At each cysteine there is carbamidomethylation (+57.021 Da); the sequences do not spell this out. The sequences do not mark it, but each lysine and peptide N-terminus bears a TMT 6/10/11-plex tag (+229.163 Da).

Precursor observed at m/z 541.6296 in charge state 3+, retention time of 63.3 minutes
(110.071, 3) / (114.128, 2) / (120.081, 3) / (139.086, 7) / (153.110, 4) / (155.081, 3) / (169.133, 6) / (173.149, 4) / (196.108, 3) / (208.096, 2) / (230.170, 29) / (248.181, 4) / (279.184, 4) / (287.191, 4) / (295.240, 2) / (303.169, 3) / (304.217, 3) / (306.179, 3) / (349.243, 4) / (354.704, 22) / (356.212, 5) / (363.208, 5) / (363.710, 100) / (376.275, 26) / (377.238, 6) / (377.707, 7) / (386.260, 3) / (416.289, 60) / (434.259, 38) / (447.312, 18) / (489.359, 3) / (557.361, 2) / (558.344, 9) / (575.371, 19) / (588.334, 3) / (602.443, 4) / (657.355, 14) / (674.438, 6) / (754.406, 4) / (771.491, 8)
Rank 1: FGPGS[Phospho]PPVQAK, probability 99%
Share of listed intensity explained: 42%
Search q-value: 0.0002
Taxon: Homo sapiens
Order taken from the database: P3-G4, S5-P6
Fragment assignments: 120.081 (immonium F) | 230.170 (cleaved tag) | 349.243 (a1+) | 376.275 (y1+) | 377.238 (b1+) | 434.259 (b2+) | 447.312 (y2+) | 557.361 (y3-H2O+) | 558.344 (y3-NH3+) | 575.371 (y3+) | 588.334 (b4+) | 657.355 (b5-H3PO4+) | 674.438 (y4+) | 754.406 (b6-H3PO4+) | 771.491 (y5+)

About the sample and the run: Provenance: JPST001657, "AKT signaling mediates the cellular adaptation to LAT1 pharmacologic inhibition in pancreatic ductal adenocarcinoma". Source organism: Homo sapiens. Digest: trypsin. Instrument of acquisition: Q Exactive.